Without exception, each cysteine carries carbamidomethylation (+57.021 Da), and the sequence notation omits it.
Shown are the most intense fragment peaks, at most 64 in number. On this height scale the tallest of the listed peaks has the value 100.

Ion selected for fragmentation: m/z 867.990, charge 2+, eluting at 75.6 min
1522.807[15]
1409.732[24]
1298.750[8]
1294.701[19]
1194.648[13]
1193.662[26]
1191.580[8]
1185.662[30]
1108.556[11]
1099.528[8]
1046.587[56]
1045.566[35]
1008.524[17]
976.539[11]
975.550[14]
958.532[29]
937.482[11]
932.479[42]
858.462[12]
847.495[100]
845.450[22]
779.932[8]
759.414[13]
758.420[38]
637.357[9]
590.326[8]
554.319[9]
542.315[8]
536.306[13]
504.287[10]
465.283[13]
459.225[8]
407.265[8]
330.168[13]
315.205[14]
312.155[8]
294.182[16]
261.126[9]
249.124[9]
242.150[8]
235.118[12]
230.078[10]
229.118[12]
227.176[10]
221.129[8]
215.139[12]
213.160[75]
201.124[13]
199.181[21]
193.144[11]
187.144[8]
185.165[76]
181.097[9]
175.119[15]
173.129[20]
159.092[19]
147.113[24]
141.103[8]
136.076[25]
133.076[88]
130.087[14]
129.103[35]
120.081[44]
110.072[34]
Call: LVLDTFAQPLTELFK, 99%
PTMs: none; Elemental formula: C83H131N17O23; Calculated monoisotopic mass: 1733.9604 Da; Explained intensity: 52%; Bond coverage: 12 of 14; From protein: Exportin-2 (cse1l, Q7SZC2); Residues: 175-189; Observed mass: 1733.965 Da; Order not shown by the fragments: L1-V2, P9-L10
Peaks accounted for: y7 at 847.495 | a2 at 185.165 | b2 at 213.160 | y9 at 1046.587 | imm. F at 120.081 | y1-H2O at 129.103 | y8-NH3 at 958.532 | y10 at 1193.662 | y12 at 1409.732 | y1 at 147.113 | y11 at 1294.701 | y2 at 294.182 | y13 at 1522.807 | y8 at 975.550 | y1-NH3 at 130.087 | internal LD-CO at 201.124 | internal LDT at 330.168 | y4 at 536.306 | internal LD at 229.118 | internal LT at 215.139 | internal TF at 249.124 | y5 at 637.357 | internal PLTEL at 554.319 | internal TF-CO at 221.129 | internal LDT-H2O at 312.155 | y3 at 407.265 | b5 at 542.315 | internal LT-CO at 187.144

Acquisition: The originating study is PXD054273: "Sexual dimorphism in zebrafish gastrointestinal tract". The sample comes from Danio rerio. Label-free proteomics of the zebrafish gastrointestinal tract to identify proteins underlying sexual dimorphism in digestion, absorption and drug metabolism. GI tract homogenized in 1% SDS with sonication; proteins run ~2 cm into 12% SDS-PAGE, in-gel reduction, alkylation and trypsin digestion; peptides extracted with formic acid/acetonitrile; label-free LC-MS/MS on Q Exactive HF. Sample details: material: gastrointestinal tract. The peptides result from digestion with trypsin. Spectra from Q Exactive HF, fragmentation method HCD.